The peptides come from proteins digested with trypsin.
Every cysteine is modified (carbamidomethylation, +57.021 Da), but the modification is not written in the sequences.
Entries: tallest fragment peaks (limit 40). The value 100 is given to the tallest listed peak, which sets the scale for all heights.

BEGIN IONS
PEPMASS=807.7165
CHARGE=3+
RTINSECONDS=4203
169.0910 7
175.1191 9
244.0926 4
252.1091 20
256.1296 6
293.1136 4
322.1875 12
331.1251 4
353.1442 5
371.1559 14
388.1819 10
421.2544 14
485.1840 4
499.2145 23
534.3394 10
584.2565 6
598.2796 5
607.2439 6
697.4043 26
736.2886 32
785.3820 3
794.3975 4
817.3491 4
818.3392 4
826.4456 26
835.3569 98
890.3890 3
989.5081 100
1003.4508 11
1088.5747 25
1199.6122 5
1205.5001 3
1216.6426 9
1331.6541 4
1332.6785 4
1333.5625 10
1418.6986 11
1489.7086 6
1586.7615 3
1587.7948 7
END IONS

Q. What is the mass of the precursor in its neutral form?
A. 2420.128 Da, from (m/z − 1.00728) × 3.

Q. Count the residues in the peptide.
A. Its length is 20 residues.

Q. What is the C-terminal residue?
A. The residue is arginine (R).

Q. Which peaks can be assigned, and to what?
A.
* 989.5081 = y7
* 835.3569 = b7
* 736.2886 = b6
* 697.4043 = y5
* 826.4456 = y6
* 1088.5747 = y8
* 499.2145 = internal-PASDQ
* 252.1091 = b2
* 421.2544 = y3
* 371.1559 = internal-PASD
* 322.1875 = y2
* 1003.4508 = b9
* 1418.6986 = y11
* 1333.5625 = b12
* 534.3394 = y4
* 175.1191 = y1
* 1216.6426 = y9
* 584.2565 = internal-PEEEV
* 607.2439 = b5
* 256.1296 = internal-PAS
* 1199.6122 = y9-NH3
* 598.2796 = internal-PASDQV
* 817.3491 = b7-H2O
* 293.1136 = internal-YE
* 244.0926 = internal-DQ
* 331.1251 = internal-SDQ
* 1331.6541 = y10
* 818.3392 = b7-NH3
* 485.1840 = internal-PEEE
* 785.3820 = y13-NH3^2
* 1205.5001 = b11

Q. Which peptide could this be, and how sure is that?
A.
1. HNPEEEVPASDQVYEYIVFR [confident, 99%]

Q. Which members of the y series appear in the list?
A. y1, y2, y3, y4, y5, y6, y7, y8, y9, y10 and y11.